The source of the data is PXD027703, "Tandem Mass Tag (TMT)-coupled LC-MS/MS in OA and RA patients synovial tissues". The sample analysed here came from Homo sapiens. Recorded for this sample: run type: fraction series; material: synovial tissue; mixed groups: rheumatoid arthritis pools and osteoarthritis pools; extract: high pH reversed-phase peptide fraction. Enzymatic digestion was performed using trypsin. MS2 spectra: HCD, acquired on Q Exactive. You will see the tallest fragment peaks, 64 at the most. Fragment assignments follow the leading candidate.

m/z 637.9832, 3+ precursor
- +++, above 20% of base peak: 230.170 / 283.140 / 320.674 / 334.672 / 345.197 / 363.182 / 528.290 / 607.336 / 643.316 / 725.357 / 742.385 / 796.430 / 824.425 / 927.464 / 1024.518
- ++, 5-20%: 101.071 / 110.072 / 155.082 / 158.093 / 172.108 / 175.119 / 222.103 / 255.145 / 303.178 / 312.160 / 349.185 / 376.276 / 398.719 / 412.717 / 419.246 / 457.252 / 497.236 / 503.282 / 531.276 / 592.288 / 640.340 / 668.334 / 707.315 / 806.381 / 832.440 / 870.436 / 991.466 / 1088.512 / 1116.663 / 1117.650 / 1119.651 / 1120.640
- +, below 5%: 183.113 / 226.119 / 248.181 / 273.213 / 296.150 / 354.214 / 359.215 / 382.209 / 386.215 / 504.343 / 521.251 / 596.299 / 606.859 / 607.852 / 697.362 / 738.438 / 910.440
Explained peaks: imm(Q) at 101.071, imm(H) at 110.072, y1-NH3 at 158.093, y1 at 175.119, whole tag at 230.170, internal-PGQ at 283.140, y3 at 303.178, b3^2 at 334.672, b1 at 345.197, b4^2 at 363.182, internal-VPGQ at 382.209, y4-CH4SO at 386.215, b5^2 at 412.717, y5-CH4SO at 457.252, internal-PGQVD at 497.236, a2 at 503.282, y5 at 521.251, y6-CH4SO at 528.290, b2 at 531.276, y6 at 592.288, a3 at 640.340, y7-CH4SO at 643.316, b3 at 668.334, a4 at 697.362, y7 at 707.315, b4 at 725.357, y8-CH4SO at 742.385, a5 at 796.430, y8 at 806.381, b5 at 824.425, y10-CH4SO at 927.464, y10 at 991.466, y11-CH4SO at 1024.518, y11 at 1088.512
Possible peptides:
1. [TMT6plex]-DWHGVPGQVDAAM[Oxidation]AGR 99%
PTMs: a TMT 6/10/11-plex tag on the N-terminus and oxidation on M13 | Molecular formula: C79[13C]4H127N24[15N]O25S | Precursor error: +0.9 ppm | Intensity explained: 68% | Backbone bonds with an ion: 12 of 15 | Protein: Vitronectin (VTN, P04004) | Position in protein: 338-353 | Order not fixed by the main ion series: G7-Q8, A12-M13, A14-G15